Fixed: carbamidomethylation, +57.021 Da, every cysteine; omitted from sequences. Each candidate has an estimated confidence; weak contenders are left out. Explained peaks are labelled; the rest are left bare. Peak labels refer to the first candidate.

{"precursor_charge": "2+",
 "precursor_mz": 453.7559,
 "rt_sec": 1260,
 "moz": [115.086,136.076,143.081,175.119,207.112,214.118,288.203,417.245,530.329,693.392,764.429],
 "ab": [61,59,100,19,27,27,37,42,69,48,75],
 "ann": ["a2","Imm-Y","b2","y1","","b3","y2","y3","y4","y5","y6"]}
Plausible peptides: {"AAAYIELR": 0.98}
PTMs: none
Monoisotopic mass: 905.4971 Da
Precursor mass error: +0.2 ppm
Intensity explained: 95%
Measured neutral mass: 905.497 Da

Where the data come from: Conditions of this sample: material: biological traces on historical clothing; extract: SDS-PAGE single band, trypsin digest. Digestion was done with trypsin. Analysis was carried out on Orbitrap Astral.